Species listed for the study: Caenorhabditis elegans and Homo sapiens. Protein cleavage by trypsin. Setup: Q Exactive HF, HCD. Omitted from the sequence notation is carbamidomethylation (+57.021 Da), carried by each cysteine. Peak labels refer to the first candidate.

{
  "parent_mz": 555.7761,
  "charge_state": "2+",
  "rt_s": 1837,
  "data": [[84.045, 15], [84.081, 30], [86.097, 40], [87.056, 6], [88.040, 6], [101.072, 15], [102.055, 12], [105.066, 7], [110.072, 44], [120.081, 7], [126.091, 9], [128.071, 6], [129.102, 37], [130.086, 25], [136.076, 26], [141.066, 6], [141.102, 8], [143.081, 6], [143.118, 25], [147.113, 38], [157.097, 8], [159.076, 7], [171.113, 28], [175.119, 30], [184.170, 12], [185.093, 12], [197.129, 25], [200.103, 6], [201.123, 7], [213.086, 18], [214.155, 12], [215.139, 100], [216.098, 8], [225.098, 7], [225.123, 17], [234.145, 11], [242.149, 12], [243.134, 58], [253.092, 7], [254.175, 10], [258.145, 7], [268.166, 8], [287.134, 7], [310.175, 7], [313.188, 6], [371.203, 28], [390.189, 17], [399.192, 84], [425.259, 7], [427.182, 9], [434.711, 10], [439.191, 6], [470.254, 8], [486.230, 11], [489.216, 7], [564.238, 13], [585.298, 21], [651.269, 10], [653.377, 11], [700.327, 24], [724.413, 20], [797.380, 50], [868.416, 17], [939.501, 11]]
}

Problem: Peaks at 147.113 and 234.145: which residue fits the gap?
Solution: The two peaks differ by 87.032; this matches serine (S), residue mass 87.032.

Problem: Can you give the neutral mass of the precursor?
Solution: The expression (m/z − 1.00728) × 2 evaluates to 1109.538 Da.

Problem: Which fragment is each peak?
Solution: 147.113 is y1 +K, 234.145 is y2 +S, 371.203 is y3 +H, 486.230 is y4 +D, 585.298 is y5 +V, 700.327 is y6 +D, 797.380 is y7 +P, 399.192 is y7++, 868.416 is y8 +A, 434.711 is y8++, 243.134 is b2 +EL, 129.102 is y1-H2O, 130.086 is y1-NH3, 390.189 is y7-H2O++, 225.123 is b2-H2O, 102.055 is a1, 215.139 is a2, 185.093 is internal PD-CO, 213.086 is internal PD, 225.098 is internal HS, 253.092 is internal DH, 427.182 is internal PDVD, 439.191 is internal VDHS, 564.238 is internal PDVDH, 651.269 is internal PDVDHS, 84.045 is E-H2O immonium, 84.081 is K-NH3 immonium, 86.097 is L/I immonium, 88.040 is D immonium, 110.072 is H immonium

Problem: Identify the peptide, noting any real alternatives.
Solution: ELAPDVDHSK - almost certain, 99%
Probable co-eluting peptide: VASQAVEHIR (2+), giving 171.113 is b2, 175.119 is y1, 258.145 is b3, 425.259 is y3, 724.413 is y6, 939.501 is y8